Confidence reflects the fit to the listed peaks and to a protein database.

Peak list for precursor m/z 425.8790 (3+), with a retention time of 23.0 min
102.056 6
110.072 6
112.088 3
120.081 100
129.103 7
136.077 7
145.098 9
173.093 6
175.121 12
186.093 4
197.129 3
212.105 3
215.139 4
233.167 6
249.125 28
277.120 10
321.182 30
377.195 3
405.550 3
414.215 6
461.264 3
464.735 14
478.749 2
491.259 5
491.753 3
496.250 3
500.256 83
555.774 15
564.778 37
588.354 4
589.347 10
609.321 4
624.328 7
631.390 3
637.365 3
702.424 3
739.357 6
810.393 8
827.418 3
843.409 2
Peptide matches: {"FEATADYFRR": "confident, 99%"}
Mods: none
Theoretical neutral mass: 1274.6044 Da
Bond coverage: 6 of 9
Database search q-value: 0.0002
From protein: MBL fold metallo-hydrolase (C3Y92_01575, A0A4P6HQ22)
Order not shown by the fragments: A5-D6, Y7-R9
Peaks accounted for: E immonium = 102.056, R-NH3 immonium = 112.088, F immonium = 120.081, Y immonium = 136.077, int. AT-CO = 145.098, int. AT = 173.093, y(1)+ = 175.121, a(2)+ = 249.125, b(2)+ = 277.120, y(4)++ = 321.182, y(6)++ = 414.215, y(3)-NH3+ = 461.264, y(7)++ = 464.735, y(8)++ = 500.256, y(9)-H2O++ = 555.774, y(9)++ = 564.778, y(4)-NH3+ = 624.328, y(5)-NH3+ = 739.357, y(6)-NH3+ = 810.393, y(6)+ = 827.418

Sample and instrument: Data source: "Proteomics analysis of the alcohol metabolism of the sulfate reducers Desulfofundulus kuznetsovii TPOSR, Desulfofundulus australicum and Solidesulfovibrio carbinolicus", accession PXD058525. The sample: material: cells; genotype: wild type; treatment: electron donor: methanol; dose: 20 mM; medium: sulfate basal medium with cobalt and vitamin B12; time: mid-exponential phase. Proteins were proteolysed with trypsin. Note that the data were acquired on Orbitrap Exploris 480 with HCD fragmentation.